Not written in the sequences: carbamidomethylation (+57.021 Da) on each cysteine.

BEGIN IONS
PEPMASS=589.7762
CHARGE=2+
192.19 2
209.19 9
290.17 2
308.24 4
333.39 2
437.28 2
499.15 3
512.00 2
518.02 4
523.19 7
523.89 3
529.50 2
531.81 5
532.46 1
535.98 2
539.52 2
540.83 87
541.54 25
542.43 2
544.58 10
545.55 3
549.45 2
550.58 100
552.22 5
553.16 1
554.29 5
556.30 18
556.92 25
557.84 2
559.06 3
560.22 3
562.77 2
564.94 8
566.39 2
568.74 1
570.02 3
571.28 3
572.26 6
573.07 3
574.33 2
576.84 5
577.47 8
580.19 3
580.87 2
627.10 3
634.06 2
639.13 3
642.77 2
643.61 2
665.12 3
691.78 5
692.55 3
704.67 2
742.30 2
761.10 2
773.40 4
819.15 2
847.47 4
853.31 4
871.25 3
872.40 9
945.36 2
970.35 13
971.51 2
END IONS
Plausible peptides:
#1 AHVEDIT[Phospho]VSK (90%)
#2 AHVEDITVS[Phospho]K (10%)
Localization is not certain.
Modified residues: phosphorylation on T7; Molecular formula: C47H80N13O20P; Calculated monoisotopic mass: 1177.5380 Da; Intensity explained: 34%; Cleavages seen: 5 of 9; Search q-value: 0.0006; Precursor neutral mass: 1177.538 Da; Order not shown by the fragments: I6-K10
Interpreted peaks for the leading candidate: {"209.19": "b(2)", "308.24": "b(3)", "529.50": "y(5)-H3PO4", "540.83": "precursor-H3PO4++", "552.22": "b(5)", "553.16": "b(5) iso1", "554.29": "y(9)++", "580.87": "precursor-H2O++", "742.30": "y(6)", "773.40": "y(7)-H3PO4", "847.47": "b(8)-H3PO4", "853.31": "y(7)-H2O", "871.25": "y(7)", "872.40": "y(8)-H3PO4", "970.35": "y(8)", "971.51": "y(8) iso1"}

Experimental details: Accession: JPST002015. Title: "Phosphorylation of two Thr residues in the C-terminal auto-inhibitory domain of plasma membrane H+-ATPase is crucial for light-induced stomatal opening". Organism of origin: Arabidopsis thaliana. Sample conditions: material: guard cell protoplasts; extract: phosphopeptides (HAMMOC enrichment). Protease: trypsin. Mass spectrometer used: LTQ Orbitrap. Fragment tolerance: 0.5 m/z.